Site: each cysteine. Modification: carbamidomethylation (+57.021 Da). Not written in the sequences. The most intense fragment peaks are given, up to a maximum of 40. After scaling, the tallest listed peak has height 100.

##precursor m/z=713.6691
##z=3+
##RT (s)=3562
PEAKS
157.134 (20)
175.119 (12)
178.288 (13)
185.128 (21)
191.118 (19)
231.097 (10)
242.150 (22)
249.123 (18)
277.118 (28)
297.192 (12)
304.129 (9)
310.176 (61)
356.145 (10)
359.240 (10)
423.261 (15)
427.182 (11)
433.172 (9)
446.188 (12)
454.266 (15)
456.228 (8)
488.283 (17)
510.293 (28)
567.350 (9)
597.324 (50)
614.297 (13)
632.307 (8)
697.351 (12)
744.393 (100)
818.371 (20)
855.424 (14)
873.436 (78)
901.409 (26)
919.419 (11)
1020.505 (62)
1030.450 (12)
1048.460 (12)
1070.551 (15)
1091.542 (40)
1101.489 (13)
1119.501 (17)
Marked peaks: 157.134 is a2 | 185.128 is b2 | 231.097 is int(TE) | 242.150 is b3 | 249.123 is int(FE-CO) | 277.118 is int(FE) | 310.176 is y2 | 423.261 is y3 | 456.228 is b5-H2O | 510.293 is y4 | 597.324 is y5 | 614.297 is b7-H2O | 632.307 is b7 | 744.393 is y6 | 818.371 is b9 | 855.424 is y7-H2O | 873.436 is y7 | 901.409 is b10-H2O | 919.419 is b10 | 1020.505 is y8 | 1030.450 is b11-H2O | 1048.460 is b11 | 1091.542 is y9 | 1101.489 is b12-H2O | 1119.501 is b12
Ranked matches:
1. LAGMTGTADTEAFEFSSIYK - almost certain
Mods: none
Molecular formula: C95H143N21O33S
Theoretical neutral mass: 2137.9878 Da
Precursor error: -1.1 ppm
Backbone bonds with an ion: 13 of 19
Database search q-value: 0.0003
Residues the ladder does not order: L1-A2, M4-T7, A8-D9, Y19-K20

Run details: Derived from Escherichia coli. Sample conditions: run type: fraction series; strain: K12; material: affinity pull-down eluate from cell lysate; genotype: SPA-tagged nusG; treatment: anti-FLAG pull-down, bait NusG; extract: sulfo-SDA crosslinked tryptic peptides, peptide size exclusion fraction; fraction: SEC fraction 08. Proteins were proteolysed with trypsin. Mass spectrometer: Orbitrap Fusion Lumos.